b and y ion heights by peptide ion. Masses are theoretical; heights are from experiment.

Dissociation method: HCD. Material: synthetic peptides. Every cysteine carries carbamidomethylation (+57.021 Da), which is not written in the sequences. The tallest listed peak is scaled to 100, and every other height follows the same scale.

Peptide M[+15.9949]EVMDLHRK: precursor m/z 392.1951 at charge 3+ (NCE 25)
[147.113,4] y1,[220.640,14] y3 2+,[277.085,9] b2,[277.182,100] y4 2+,
[303.214,8] y2,[334.696,16] y5 2+,[376.154,8] b3,[400.216,57] y6 2+,
[440.273,22] y3,[449.750,43] y7 2+,[514.271,17] y8 2+,[553.357,8] y4,
[622.221,2] b5,[668.384,14] y5,[799.424,6] y6

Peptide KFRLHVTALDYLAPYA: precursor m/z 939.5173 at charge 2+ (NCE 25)
[253.118,6] y2,[350.171,100] y3,[421.208,19] y4,[591.343,6] b10 2+,
[672.875,13] b11 2+,[697.356,3] y6,[729.417,23] b12 2+,[764.935,84] b13 2+,
[781.483,3] b6,[813.462,10] b14 2+,[894.993,16] b15 2+,[1066.652,3] b9,
[1181.679,10] b10,[1457.826,6] b12,[1528.863,23] b13

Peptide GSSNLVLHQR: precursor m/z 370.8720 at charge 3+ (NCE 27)
[145.061,23] b2,[175.119,15] y1,[220.622,23] y3 2+,[277.164,35] y4 2+,
[303.178,24] y2,[326.698,27] y5 2+,[383.240,30] y6 2+,[440.236,62] y3,
[483.778,30] y8 2+,[527.294,3] y9 2+,[553.320,100] y4,[652.389,58] y5,
[765.473,14] y6

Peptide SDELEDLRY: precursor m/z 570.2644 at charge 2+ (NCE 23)
[182.081,41] y1,[203.066,53] b2,[332.109,64] b3,[338.182,17] y2,
[404.714,2] y6 2+,[445.193,25] b4,[451.266,18] y3,[469.235,7] y7 2+,
[479.727,11] b8 2+,[566.293,45] y4,[574.235,10] b5,[689.262,4] b6,
[695.336,100] y5,[802.346,4] b7,[808.420,62] y6,[937.463,28] y7,
[958.448,10] b8,[1052.490,2] y8

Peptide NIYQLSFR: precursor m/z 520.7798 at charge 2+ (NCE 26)
[175.119,2] y1,[228.134,26] b2,[322.187,2] y2,[325.685,1] y5 2+,
[391.198,6] b3,[407.216,6] y6 2+,[409.219,10] y3,[519.256,2] b4,
[522.303,18] y4,[632.340,2] b5,[650.362,24] y5,[813.425,100] y6

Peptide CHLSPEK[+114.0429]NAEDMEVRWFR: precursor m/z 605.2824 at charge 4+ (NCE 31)
[175.119,6] y1,[298.097,36] b2,[298.136,2] b5 2+,[322.187,1] y2,
[382.222,22] y5 2+,[411.181,24] b3,[483.727,10] b7 2+,[498.213,39] b4,
[508.267,3] y3,[512.263,30] y7 2+,[540.748,3] b8 2+,[565.607,8] y12 3+,
[569.777,25] y8 2+,[576.267,4] b9 2+,[595.266,2] b5,[634.298,69] y9 2+,
[640.972,28] y14 3+,[669.817,89] y10 2+,[669.983,9] y15 3+,[707.678,2] y16 3+,
[724.308,20] b6,[726.838,100] y11 2+,[847.907,11] y12 2+,[912.428,5] y13 2+,
[960.955,2] y14 2+,[966.446,4] b7

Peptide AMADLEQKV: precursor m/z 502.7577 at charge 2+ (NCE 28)
[118.086,6] y1,[203.085,40] b2,[246.181,11] y2,[274.122,7] b3,
[374.240,8] y3,[389.149,4] b4,[401.719,2] y7 2+,[467.239,4] y8 2+,
[503.282,20] y4,[616.366,14] y5,[631.276,2] b6,[731.393,30] y6,
[802.430,100] y7,[933.471,5] y8

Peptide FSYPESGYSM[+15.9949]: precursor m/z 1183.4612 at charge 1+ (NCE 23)
[253.085,2] y2,[416.149,1] y3,[473.170,2] y4,[560.202,12] y5,
[624.266,4] b5,[711.298,5] b6,[786.297,100] y7,[931.383,20] b8,
[949.361,26] y8,[1018.415,10] b9,[1036.393,1] y9

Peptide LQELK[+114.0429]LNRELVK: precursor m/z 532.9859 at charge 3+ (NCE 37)
[147.113,100] y1,[242.150,55] b2,[246.181,55] y2,[359.265,13] y3,
[371.193,16] b3,[379.730,2] y6 2+,[436.272,13] y7 2+,[484.277,4] b4,
[488.308,8] y4,[557.341,26] y8 2+,[613.883,35] y9 2+,[619.846,5] b9 2+,
[644.409,11] y5,[678.404,64] y10 2+,[725.922,3] b11 2+,[726.414,7] b5,
[742.433,26] y11 2+,[758.452,40] y6,[871.536,65] y7,[1113.674,24] y8,
[1226.758,9] y9,[1238.685,7] b9

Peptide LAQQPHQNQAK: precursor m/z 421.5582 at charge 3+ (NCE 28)
[147.113,14] y1,[185.128,25] b2,[218.150,8] y2,[363.188,15] y6 2+,
[411.714,32] y7 2+,[460.251,10] y4,[475.744,9] y8 2+,[523.262,8] b9 2+,
[539.773,23] y9 2+,[575.292,100] y10 2+,[588.310,12] y5,[725.369,11] y6,
[822.422,85] y7,[950.480,3] y8